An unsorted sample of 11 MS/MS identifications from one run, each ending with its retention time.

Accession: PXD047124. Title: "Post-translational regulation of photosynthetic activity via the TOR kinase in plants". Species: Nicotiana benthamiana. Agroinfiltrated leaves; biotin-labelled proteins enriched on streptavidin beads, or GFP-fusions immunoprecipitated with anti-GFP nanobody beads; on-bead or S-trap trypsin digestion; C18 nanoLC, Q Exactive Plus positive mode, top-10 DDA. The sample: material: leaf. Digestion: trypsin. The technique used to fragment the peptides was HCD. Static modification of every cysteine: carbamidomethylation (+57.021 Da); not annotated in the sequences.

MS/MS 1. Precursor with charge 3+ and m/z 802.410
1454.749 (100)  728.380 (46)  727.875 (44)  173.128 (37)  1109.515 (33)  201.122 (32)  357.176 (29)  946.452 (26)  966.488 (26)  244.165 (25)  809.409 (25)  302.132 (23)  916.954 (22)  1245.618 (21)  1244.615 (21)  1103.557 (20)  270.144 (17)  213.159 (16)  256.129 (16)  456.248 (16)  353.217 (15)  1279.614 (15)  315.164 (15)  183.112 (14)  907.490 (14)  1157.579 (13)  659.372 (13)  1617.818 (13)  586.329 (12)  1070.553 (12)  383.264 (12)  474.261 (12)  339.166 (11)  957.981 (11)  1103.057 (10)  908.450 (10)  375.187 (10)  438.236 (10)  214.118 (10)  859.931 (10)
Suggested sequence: VTSSVVNTYPLSSYTFGTKEPK - 99%
Ion assignments:
1454.749 (100) [y13]  728.380 (46) [y13^2+i]  727.875 (44) [y13^2]  173.128 (37) [a2]  1109.515 (33) [n/a]  201.122 (32) [b2]  357.176 (29) [b4-H2O]  946.452 (26) [n/a]  966.488 (26) [y17^2]  244.165 (25) [y2]  809.409 (25) [y14^2]  302.132 (23) [n/a]  916.954 (22) [y16^2]  1245.618 (21) [y11+i]  1244.615 (21) [y11]  1103.557 (20) [y20^2+i]  270.144 (17) [b3-H2O]  213.159 (16) [n/a]  256.129 (16) [n/a]  456.248 (16) [b5-H2O]  353.217 (15) [n/a]  1279.614 (15) [n/a]  315.164 (15) [int VNT]  183.112 (14) [b2-H2O]  907.490 (14) [y8]  1157.579 (13) [y10]  659.372 (13) [y6]  1617.818 (13) [y14]  586.329 (12) [n/a]  1070.553 (12) [y9]  383.264 (12) [n/a]  474.261 (12) [b5]  339.166 (11) [n/a]  957.981 (11) [y17-NH3^2]  1103.057 (10) [y20^2]  908.450 (10) [y16-NH3^2]  375.187 (10) [b4]  438.236 (10) [n/a]  214.118 (10) [int VN]  859.931 (10) [y15^2]
Eluted at 31.4 min

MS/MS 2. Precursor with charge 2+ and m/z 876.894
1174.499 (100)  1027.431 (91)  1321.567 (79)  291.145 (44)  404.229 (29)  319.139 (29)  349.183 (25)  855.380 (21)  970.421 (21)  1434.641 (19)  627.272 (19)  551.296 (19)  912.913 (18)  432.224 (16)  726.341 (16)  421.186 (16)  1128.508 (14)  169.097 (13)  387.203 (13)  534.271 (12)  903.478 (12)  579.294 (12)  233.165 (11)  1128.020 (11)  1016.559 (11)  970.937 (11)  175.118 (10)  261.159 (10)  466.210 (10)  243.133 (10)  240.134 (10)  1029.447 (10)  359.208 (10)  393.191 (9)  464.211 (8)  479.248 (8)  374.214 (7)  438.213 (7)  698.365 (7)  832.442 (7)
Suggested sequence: GGGFLFFGDEVYDSSR - 99%
Ion assignments:
1174.499 (100) [y10]  1027.431 (91) [y9]  1321.567 (79) [y11]  291.145 (44) [a4]  404.229 (29) [a5]  319.139 (29) [b4]  349.183 (25) [y3]  855.380 (21) [y7]  970.421 (21) [y8]  1434.641 (19) [y12]  627.272 (19) [y5]  551.296 (19) [a6]  912.913 (18) [n/a]  432.224 (16) [b5]  726.341 (16) [y6]  421.186 (16) [n/a]  1128.508 (14) [n/a]  169.097 (13) [n/a]  387.203 (13) [n/a]  534.271 (12) [n/a]  903.478 (12) [n/a]  579.294 (12) [b6]  233.165 (11) [int FL-CO]  1128.020 (11) [n/a]  1016.559 (11) [n/a]  970.937 (11) [n/a]  175.118 (10) [y1]  261.159 (10) [int FL]  466.210 (10) [n/a]  243.133 (10) [n/a]  240.134 (10) [n/a]  1029.447 (10) [n/a]  359.208 (10) [n/a]  393.191 (9) [n/a]  464.211 (8) [y4]  479.248 (8) [n/a]  374.214 (7) [n/a]  438.213 (7) [n/a]  698.365 (7) [n/a]  832.442 (7) [n/a]
Eluted at 43.8 min

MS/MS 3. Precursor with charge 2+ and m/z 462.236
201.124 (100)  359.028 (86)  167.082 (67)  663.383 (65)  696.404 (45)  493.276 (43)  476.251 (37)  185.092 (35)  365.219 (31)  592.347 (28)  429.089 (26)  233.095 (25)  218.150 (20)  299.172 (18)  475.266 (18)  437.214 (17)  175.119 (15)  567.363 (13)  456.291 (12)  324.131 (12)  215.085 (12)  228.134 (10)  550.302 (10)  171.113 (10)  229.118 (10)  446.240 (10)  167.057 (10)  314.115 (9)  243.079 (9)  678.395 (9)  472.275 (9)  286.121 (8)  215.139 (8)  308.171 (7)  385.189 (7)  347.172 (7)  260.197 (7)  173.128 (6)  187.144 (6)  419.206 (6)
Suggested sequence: EMAVQFAK - 99%
Ion assignments:
201.124 (100) [y2-NH3]  359.028 (86) [n/a]  167.082 (67) [n/a]  663.383 (65) [y6]  696.404 (45) [n/a]  493.276 (43) [y4]  476.251 (37) [y4-NH3]  185.092 (35) [n/a]  365.219 (31) [y3]  592.347 (28) [y5]  429.089 (26) [n/a]  233.095 (25) [a2]  218.150 (20) [y2]  299.172 (18) [int AVQ]  475.266 (18) [y4-H2O]  437.214 (17) [n/a]  175.119 (15) [n/a]  567.363 (13) [n/a]  456.291 (12) [n/a]  324.131 (12) [n/a]  215.085 (12) [n/a]  228.134 (10) [int VQ]  550.302 (10) [n/a]  171.113 (10) [int AV]  229.118 (10) [n/a]  446.240 (10) [int AVQF]  167.057 (10) [n/a]  314.115 (9) [b3-H2O]  243.079 (9) [b2-H2O]  678.395 (9) [n/a]  472.275 (9) [n/a]  286.121 (8) [n/a]  215.139 (8) [n/a]  308.171 (7) [n/a]  385.189 (7) [n/a]  347.172 (7) [int QFA]  260.197 (7) [n/a]  173.128 (6) [n/a]  187.144 (6) [n/a]  419.206 (6) [n/a]
Eluted at 19.2 min

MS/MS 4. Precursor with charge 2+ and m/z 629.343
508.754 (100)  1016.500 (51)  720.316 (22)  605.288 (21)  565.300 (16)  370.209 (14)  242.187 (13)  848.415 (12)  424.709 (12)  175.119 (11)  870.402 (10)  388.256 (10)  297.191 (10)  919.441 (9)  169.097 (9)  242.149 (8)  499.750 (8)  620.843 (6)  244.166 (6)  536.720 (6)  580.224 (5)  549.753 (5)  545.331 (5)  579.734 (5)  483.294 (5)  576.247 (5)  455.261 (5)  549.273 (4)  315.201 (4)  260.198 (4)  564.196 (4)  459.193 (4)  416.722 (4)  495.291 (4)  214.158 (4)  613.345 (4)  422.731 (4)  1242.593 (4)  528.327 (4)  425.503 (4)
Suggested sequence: KLPAKDGASGADK - 99%
Ion assignments:
508.754 (100) [y11^2]  1016.500 (51) [y11]  720.316 (22) [y8]  605.288 (21) [y7]  565.300 (16) [y12^2]  370.209 (14) [n/a]  242.187 (13) [b2]  848.415 (12) [y9]  424.709 (12) [y9^2]  175.119 (11) [n/a]  870.402 (10) [n/a]  388.256 (10) [n/a]  297.191 (10) [int PAK]  919.441 (9) [y10]  169.097 (9) [int PA]  242.149 (8) [n/a]  499.750 (8) [y11-H2O^2]  620.843 (6) [n/a]  244.166 (6) [n/a]  536.720 (6) [n/a]  580.224 (5) [n/a]  549.753 (5) [n/a]  545.331 (5) [n/a]  579.734 (5) [n/a]  483.294 (5) [n/a]  576.247 (5) [n/a]  455.261 (5) [n/a]  549.273 (4) [n/a]  315.201 (4) [n/a]  260.198 (4) [n/a]  564.196 (4) [n/a]  459.193 (4) [n/a]  416.722 (4) [n/a]  495.291 (4) [n/a]  214.158 (4) [n/a]  613.345 (4) [n/a]  422.731 (4) [n/a]  1242.593 (4) [n/a]  528.327 (4) [n/a]  425.503 (4) [n/a]
Eluted at 11.1 min

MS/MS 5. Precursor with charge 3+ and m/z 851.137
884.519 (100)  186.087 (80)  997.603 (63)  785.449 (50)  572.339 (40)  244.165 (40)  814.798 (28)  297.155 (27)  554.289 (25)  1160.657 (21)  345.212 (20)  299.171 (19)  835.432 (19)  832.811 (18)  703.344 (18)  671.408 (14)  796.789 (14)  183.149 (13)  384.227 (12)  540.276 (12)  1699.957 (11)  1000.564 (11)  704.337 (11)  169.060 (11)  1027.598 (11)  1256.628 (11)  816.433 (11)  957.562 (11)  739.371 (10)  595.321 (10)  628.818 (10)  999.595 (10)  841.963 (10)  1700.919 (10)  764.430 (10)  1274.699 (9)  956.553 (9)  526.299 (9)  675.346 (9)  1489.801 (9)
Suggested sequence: ANLPAQSGLPLGTGNYIVNVGLGTPK - 99%
Ion assignments:
884.519 (100) [y9]  186.087 (80) [b2]  997.603 (63) [y10]  785.449 (50) [y8]  572.339 (40) [y6]  244.165 (40) [y2]  814.798 (28) [n/a]  297.155 (27) [int PAQ]  554.289 (25) [int PAQSGL]  1160.657 (21) [y11]  345.212 (20) [y3]  299.171 (19) [b3]  835.432 (19) [b9-NH3]  832.811 (18) [n/a]  703.344 (18) [n/a]  671.408 (14) [y7]  796.789 (14) [n/a]  183.149 (13) [n/a]  384.227 (12) [y4-H2O]  540.276 (12) [int PLGTGN]  1699.957 (11) [n/a]  1000.564 (11) [n/a]  704.337 (11) [n/a]  169.060 (11) [b2-NH3]  1027.598 (11) [n/a]  1256.628 (11) [n/a]  816.433 (11) [n/a]  957.562 (11) [n/a]  739.371 (10) [b8]  595.321 (10) [b6]  628.818 (10) [n/a]  999.595 (10) [n/a]  841.963 (10) [y17-NH3^2]  1700.919 (10) [n/a]  764.430 (10) [n/a]  1274.699 (9) [y12]  956.553 (9) [n/a]  526.299 (9) [n/a]  675.346 (9) [n/a]  1489.801 (9) [y15]
Eluted at 41.4 min

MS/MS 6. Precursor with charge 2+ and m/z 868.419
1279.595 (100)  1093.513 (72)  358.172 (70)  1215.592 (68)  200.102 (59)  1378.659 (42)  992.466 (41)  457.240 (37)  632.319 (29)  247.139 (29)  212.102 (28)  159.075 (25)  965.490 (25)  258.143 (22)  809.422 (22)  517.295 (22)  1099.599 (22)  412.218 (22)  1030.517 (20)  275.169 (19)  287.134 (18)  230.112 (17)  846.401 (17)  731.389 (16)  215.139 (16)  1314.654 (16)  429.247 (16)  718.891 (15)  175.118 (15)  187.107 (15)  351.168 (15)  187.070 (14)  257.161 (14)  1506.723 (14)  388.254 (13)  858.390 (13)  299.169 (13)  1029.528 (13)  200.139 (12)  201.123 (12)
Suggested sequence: ASAQVWTNM[Oxidation]VDEIQK - 99%
Ion assignments:
1279.595 (100) [y10]  1093.513 (72) [y9]  358.172 (70) [b4]  1215.592 (68) [y10-CH4SO]  200.102 (59) [int AQ]  1378.659 (42) [y11]  992.466 (41) [y8]  457.240 (37) [b5]  632.319 (29) [y5]  247.139 (29) [n/a]  212.102 (28) [b3-H2O]  159.075 (25) [b2]  965.490 (25) [n/a]  258.143 (22) [y2-NH3]  809.422 (22) [n/a]  517.295 (22) [y4]  1099.599 (22) [n/a]  412.218 (22) [n/a]  1030.517 (20) [n/a]  275.169 (19) [y2]  287.134 (18) [int SAQ]  230.112 (17) [b3]  846.401 (17) [n/a]  731.389 (16) [y6]  215.139 (16) [n/a]  1314.654 (16) [y11-CH4SO]  429.247 (16) [a5]  718.891 (15) [n/a]  175.118 (15) [n/a]  187.107 (15) [n/a]  351.168 (15) [n/a]  187.070 (14) [n/a]  257.161 (14) [y2-H2O]  1506.723 (14) [y12]  388.254 (13) [y3]  858.390 (13) [n/a]  299.169 (13) [int AQV]  1029.528 (13) [n/a]  200.139 (12) [n/a]  201.123 (12) [n/a]
Eluted at 26.9 min

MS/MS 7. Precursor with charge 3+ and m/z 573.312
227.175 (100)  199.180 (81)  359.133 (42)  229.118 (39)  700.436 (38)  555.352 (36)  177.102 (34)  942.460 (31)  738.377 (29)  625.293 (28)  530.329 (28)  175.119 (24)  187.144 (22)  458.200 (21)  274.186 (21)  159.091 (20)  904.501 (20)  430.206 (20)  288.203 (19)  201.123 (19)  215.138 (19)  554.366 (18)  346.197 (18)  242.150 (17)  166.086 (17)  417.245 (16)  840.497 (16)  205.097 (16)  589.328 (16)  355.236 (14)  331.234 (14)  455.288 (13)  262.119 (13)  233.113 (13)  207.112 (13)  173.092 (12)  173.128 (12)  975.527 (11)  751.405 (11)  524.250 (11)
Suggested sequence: LISDATAAAGM[Oxidation]GLIELR - 99%
Ion assignments:
227.175 (100) [b2]  199.180 (81) [a2]  359.133 (42) [n/a]  229.118 (39) [n/a]  700.436 (38) [y6]  555.352 (36) [n/a]  177.102 (34) [n/a]  942.460 (31) [n/a]  738.377 (29) [n/a]  625.293 (28) [n/a]  530.329 (28) [y4]  175.119 (24) [y1]  187.144 (22) [n/a]  458.200 (21) [n/a]  274.186 (21) [n/a]  159.091 (20) [n/a]  904.501 (20) [n/a]  430.206 (20) [n/a]  288.203 (19) [y2]  201.123 (19) [n/a]  215.138 (19) [n/a]  554.366 (18) [n/a]  346.197 (18) [n/a]  242.150 (17) [n/a]  166.086 (17) [n/a]  417.245 (16) [y3]  840.497 (16) [y8-CH4SO]  205.097 (16) [n/a]  589.328 (16) [n/a]  355.236 (14) [n/a]  331.234 (14) [n/a]  455.288 (13) [n/a]  262.119 (13) [n/a]  233.113 (13) [n/a]  207.112 (13) [n/a]  173.092 (12) [n/a]  173.128 (12) [n/a]  975.527 (11) [y9]  751.405 (11) [n/a]  524.250 (11) [n/a]
Eluted at 35.2 min

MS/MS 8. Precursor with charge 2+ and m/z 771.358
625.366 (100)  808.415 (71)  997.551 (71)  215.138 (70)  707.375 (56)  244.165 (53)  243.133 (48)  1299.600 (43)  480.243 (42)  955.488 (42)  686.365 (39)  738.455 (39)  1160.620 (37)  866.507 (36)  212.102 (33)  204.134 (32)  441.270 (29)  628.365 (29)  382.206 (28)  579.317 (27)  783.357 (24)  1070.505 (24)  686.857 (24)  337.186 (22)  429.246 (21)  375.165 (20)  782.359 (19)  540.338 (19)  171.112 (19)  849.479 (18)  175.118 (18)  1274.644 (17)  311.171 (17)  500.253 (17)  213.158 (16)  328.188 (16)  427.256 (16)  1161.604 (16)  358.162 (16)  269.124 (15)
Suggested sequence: LEDNDFTGAVFEGK - 99%
Ion assignments:
625.366 (100) [n/a]  808.415 (71) [y8]  997.551 (71) [n/a]  215.138 (70) [a2]  707.375 (56) [y7]  244.165 (53) [n/a]  243.133 (48) [b2]  1299.600 (43) [y12]  480.243 (42) [y4]  955.488 (42) [y9]  686.365 (39) [n/a]  738.455 (39) [n/a]  1160.620 (37) [n/a]  866.507 (36) [n/a]  212.102 (33) [n/a]  204.134 (32) [y2]  441.270 (29) [n/a]  628.365 (29) [n/a]  382.206 (28) [n/a]  579.317 (27) [y5]  783.357 (24) [n/a]  1070.505 (24) [y10]  686.857 (24) [n/a]  337.186 (22) [n/a]  429.246 (21) [n/a]  375.165 (20) [n/a]  782.359 (19) [n/a]  540.338 (19) [n/a]  171.112 (19) [n/a]  849.479 (18) [n/a]  175.118 (18) [n/a]  1274.644 (17) [n/a]  311.171 (17) [n/a]  500.253 (17) [n/a]  213.158 (16) [n/a]  328.188 (16) [n/a]  427.256 (16) [n/a]  1161.604 (16) [n/a]  358.162 (16) [b3]  269.124 (15) [n/a]
Eluted at 31.3 min

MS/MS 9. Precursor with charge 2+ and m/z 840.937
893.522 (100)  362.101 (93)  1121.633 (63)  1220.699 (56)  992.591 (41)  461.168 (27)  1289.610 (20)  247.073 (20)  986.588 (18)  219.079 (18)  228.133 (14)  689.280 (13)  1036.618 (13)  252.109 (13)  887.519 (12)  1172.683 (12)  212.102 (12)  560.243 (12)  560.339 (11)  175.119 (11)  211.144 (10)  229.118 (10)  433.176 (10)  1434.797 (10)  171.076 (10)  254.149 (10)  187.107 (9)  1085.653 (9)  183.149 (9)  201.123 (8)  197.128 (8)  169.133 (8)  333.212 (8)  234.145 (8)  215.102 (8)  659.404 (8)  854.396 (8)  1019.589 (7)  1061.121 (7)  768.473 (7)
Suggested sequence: DMDVVEVPTFLFIR - 99%
Ion assignments:
893.522 (100) [y7]  362.101 (93) [b3]  1121.633 (63) [y9]  1220.699 (56) [y10]  992.591 (41) [y8]  461.168 (27) [b4]  1289.610 (20) [n/a]  247.073 (20) [b2]  986.588 (18) [n/a]  219.079 (18) [a2]  228.133 (14) [n/a]  689.280 (13) [b6]  1036.618 (13) [n/a]  252.109 (13) [n/a]  887.519 (12) [n/a]  1172.683 (12) [n/a]  212.102 (12) [n/a]  560.243 (12) [b5]  560.339 (11) [n/a]  175.119 (11) [y1]  211.144 (10) [n/a]  229.118 (10) [int VE]  433.176 (10) [a4]  1434.797 (10) [y12]  171.076 (10) [n/a]  254.149 (10) [n/a]  187.107 (9) [int DV-CO]  1085.653 (9) [n/a]  183.149 (9) [n/a]  201.123 (8) [int VE-CO]  197.128 (8) [int VP]  169.133 (8) [int VP-CO]  333.212 (8) [n/a]  234.145 (8) [n/a]  215.102 (8) [int DV]  659.404 (8) [n/a]  854.396 (8) [n/a]  1019.589 (7) [n/a]  1061.121 (7) [n/a]  768.473 (7) [n/a]
Eluted at 53.0 min

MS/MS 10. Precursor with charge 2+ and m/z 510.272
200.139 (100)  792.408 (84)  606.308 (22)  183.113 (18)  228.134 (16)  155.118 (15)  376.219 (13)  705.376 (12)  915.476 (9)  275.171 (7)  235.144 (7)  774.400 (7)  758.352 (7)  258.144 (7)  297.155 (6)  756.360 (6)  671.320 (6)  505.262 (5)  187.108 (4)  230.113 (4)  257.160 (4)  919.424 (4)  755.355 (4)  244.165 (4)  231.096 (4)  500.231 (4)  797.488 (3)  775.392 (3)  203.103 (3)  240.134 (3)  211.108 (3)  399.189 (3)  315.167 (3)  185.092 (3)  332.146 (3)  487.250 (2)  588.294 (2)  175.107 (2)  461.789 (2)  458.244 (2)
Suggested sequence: NISVTETQK - 99%
Ion assignments:
200.139 (100) [a2]  792.408 (84) [y7]  606.308 (22) [y5]  183.113 (18) [n/a]  228.134 (16) [b2]  155.118 (15) [n/a]  376.219 (13) [y3]  705.376 (12) [y6]  915.476 (9) [n/a]  275.171 (7) [y2]  235.144 (7) [n/a]  774.400 (7) [y7-H2O]  758.352 (7) [n/a]  258.144 (7) [y2-NH3]  297.155 (6) [b3-H2O]  756.360 (6) [n/a]  671.320 (6) [n/a]  505.262 (5) [y4]  187.108 (4) [int SV]  230.113 (4) [int TQ]  257.160 (4) [y2-H2O]  919.424 (4) [n/a]  755.355 (4) [n/a]  244.165 (4) [n/a]  231.096 (4) [int TE]  500.231 (4) [n/a]  797.488 (3) [n/a]  775.392 (3) [n/a]  203.103 (3) [int TE-CO]  240.134 (3) [n/a]  211.108 (3) [b2-NH3]  399.189 (3) [n/a]  315.167 (3) [b3]  185.092 (3) [n/a]  332.146 (3) [int TET]  487.250 (2) [y4-H2O]  588.294 (2) [y5-H2O]  175.107 (2) [n/a]  461.789 (2) [n/a]  458.244 (2) [n/a]
Eluted at 12.5 min

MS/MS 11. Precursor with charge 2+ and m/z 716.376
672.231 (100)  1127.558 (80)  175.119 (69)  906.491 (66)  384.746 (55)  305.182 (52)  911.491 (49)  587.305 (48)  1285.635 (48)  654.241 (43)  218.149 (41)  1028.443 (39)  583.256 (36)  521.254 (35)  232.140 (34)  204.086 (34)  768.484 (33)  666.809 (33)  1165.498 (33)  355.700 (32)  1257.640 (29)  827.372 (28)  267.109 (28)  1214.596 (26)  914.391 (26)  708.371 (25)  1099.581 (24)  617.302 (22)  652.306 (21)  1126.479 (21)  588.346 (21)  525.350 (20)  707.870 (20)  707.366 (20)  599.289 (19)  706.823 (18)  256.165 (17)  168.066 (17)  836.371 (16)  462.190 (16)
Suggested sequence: AAIIRAEGESESAK - 99%
Ion assignments:
672.231 (100) [n/a]  1127.558 (80) [b11]  175.119 (69) [n/a]  906.491 (66) [n/a]  384.746 (55) [n/a]  305.182 (52) [y3]  911.491 (49) [b9]  587.305 (48) [n/a]  1285.635 (48) [b13]  654.241 (43) [n/a]  218.149 (41) [y2]  1028.443 (39) [n/a]  583.256 (36) [n/a]  521.254 (35) [y5]  232.140 (34) [n/a]  204.086 (34) [n/a]  768.484 (33) [n/a]  666.809 (33) [n/a]  1165.498 (33) [n/a]  355.700 (32) [n/a]  1257.640 (29) [a13]  827.372 (28) [n/a]  267.109 (28) [n/a]  1214.596 (26) [b12]  914.391 (26) [n/a]  708.371 (25) [precursor-H2O^2+2i]  1099.581 (24) [n/a]  617.302 (22) [n/a]  652.306 (21) [n/a]  1126.479 (21) [n/a]  588.346 (21) [n/a]  525.350 (20) [b5]  707.870 (20) [precursor-H2O^2+i]  707.366 (20) [precursor-H2O^2]  599.289 (19) [b12-NH3^2]  706.823 (18) [n/a]  256.165 (17) [b3]  168.066 (17) [n/a]  836.371 (16) [n/a]  462.190 (16) [n/a]
Eluted at 14.0 min